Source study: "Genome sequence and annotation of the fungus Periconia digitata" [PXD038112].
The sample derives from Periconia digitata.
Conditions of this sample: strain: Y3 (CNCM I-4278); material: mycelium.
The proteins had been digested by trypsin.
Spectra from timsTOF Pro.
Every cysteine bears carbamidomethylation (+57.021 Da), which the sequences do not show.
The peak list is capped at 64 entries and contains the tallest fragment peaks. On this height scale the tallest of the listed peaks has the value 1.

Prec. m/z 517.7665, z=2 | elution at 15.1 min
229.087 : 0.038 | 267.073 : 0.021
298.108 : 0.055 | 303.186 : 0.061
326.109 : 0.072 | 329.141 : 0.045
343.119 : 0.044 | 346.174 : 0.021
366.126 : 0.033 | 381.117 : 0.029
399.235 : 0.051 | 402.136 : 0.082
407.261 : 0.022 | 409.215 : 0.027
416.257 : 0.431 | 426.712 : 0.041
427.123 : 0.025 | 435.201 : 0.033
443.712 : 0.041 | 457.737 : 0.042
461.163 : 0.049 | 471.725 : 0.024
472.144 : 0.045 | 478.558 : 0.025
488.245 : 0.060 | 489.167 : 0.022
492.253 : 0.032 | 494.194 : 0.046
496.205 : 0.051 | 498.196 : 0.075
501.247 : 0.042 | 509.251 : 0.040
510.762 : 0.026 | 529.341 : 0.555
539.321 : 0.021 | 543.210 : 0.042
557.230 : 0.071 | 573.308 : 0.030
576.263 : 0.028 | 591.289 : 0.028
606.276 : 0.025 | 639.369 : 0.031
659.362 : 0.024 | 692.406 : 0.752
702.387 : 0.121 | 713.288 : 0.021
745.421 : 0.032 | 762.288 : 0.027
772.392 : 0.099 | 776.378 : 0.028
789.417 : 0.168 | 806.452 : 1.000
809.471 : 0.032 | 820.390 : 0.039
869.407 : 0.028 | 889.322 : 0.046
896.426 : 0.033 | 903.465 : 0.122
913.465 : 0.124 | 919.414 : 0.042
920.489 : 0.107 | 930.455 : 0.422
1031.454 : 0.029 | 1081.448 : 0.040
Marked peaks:
mz,ion
326.11,b3-NH3
399.24,y3-NH3
416.26,y3
489.17,b4-NH3
509.25,prec-NH3 2+
529.34,y4
692.41,y5
789.42,y6-NH3
806.45,y6
903.47,y7-NH3
920.49,y7
Peptide: NNNYLLQR
Confidence: high, 99%
Precursor mass error: -11.6 ppm
Share of listed intensity explained: 56%
Bond coverage: 5 of 7
Order taken from the database: L6-R8